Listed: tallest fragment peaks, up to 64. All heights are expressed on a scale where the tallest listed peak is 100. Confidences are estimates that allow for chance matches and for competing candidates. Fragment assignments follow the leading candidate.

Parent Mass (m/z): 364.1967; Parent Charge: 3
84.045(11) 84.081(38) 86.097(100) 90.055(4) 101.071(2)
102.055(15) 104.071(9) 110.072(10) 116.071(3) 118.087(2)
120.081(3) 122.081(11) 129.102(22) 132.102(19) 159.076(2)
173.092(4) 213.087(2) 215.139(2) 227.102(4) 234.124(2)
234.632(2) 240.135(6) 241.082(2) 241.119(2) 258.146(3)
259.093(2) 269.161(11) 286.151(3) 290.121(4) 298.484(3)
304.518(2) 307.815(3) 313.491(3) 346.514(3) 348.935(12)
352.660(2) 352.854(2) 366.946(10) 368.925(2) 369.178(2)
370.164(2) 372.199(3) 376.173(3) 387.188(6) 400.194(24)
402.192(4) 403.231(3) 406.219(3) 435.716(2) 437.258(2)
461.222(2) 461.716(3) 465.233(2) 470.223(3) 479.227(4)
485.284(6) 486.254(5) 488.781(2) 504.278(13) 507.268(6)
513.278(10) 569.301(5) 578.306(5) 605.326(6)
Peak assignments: {"y1 +V": 118.087, "y3 +RE": 403.231, "y4 +T": 504.278, "y5 +T": 605.326, "b2 +KE": 258.146, "b3 +E": 387.188, "b4 +V": 486.254, "b2-H2O": 240.135, "b2-NH3": 241.119, "b3-H2O": 369.178, "b3-NH3": 370.164, "imm. E-H2O": 84.045, "imm. K-NH3": 84.081, "imm. E": 102.055}
Ranking:
1. KEEVTTREV 0.90
2. KESIEWVSI 0.05
Another sequence also explains some of the peaks.
Mods: none; Calculated monoisotopic mass: 1089.5666 Da; Measured neutral mass: 1089.568 Da; Order not fixed by the main ion series: K1-E2, R7-E8

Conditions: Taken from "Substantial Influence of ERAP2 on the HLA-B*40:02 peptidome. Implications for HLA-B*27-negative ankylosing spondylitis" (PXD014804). Taxon: Homo sapiens. These peptides were analyzed without prior protease digestion. Acquired on Q Exactive with HCD.